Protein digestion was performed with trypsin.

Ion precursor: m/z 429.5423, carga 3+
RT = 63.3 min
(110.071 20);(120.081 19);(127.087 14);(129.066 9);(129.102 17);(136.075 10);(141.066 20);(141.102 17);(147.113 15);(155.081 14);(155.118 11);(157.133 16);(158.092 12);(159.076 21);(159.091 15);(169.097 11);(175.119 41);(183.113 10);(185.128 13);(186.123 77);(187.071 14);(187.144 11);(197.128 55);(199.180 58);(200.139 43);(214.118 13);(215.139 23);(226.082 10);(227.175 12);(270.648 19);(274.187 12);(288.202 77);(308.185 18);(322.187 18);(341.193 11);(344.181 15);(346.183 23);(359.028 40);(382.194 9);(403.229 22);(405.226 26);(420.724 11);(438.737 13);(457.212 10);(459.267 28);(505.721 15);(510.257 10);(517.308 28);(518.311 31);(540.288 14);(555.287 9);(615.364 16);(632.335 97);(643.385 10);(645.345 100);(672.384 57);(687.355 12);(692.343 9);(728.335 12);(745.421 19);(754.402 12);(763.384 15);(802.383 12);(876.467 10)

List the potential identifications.
EINQDFHDIR
Reliability: very high
Not ruled out: n/a

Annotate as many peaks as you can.
mz,ion
288.202,y2
175.119,y1
215.139,a2
403.229,y3
110.071,imm. H
120.081,imm. F
270.648,y4²⁺
344.181,y5²⁺
540.288,y4
802.383,y6
158.092,y1-NH3
687.355,y5
457.212,y7-NH3²⁺

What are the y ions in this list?
y1, y2, y3, y4, y5 and y6.

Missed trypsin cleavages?
Missed sites: 0.

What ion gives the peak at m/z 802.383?
m/z 802.383 is due to y6, that is, the last 6 residues (DFHDIR), charge 1+.